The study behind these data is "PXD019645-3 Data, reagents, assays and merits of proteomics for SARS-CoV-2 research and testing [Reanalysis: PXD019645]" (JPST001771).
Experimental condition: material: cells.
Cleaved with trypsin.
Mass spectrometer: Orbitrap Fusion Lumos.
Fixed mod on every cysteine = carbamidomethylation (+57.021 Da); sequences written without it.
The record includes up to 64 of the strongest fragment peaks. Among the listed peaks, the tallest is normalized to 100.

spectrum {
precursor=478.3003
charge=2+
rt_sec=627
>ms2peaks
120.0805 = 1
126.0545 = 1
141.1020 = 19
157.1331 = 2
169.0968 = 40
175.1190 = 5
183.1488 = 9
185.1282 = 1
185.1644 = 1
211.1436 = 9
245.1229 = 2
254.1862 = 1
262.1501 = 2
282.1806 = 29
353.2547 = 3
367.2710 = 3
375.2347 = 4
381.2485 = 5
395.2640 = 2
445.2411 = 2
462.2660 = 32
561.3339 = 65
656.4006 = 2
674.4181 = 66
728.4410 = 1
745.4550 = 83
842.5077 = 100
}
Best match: IPAIVSLSR
Match probability: 0.99
Could also be: -
Modifications: none; Molecular formula: C43H78N12O12; Calculated monoisotopic mass: 954.5862 Da; Precursor error: -0.2 ppm; Matched intensity: 98%; Backbone bonds with an ion: 8 of 8; Precursor neutral mass: 954.586 Da; Stretches of unproven order: none
Peak identities: 175.1190 y1; 262.1501 y2; 375.2347 y3; 462.2660 y4; 561.3339 y5; 674.4181 y6; 745.4550 y7; 842.5077 y8; 211.1436 b2; 282.1806 b3; 395.2640 b4; 245.1229 y2-NH3; 445.2411 y4-NH3; 183.1488 a2; 254.1862 a3; 367.2710 a4; 141.1020 internal PA-CO; 157.1331 internal AI-CO; 169.0968 internal PA; 185.1282 internal AI; 381.2485 internal PAIV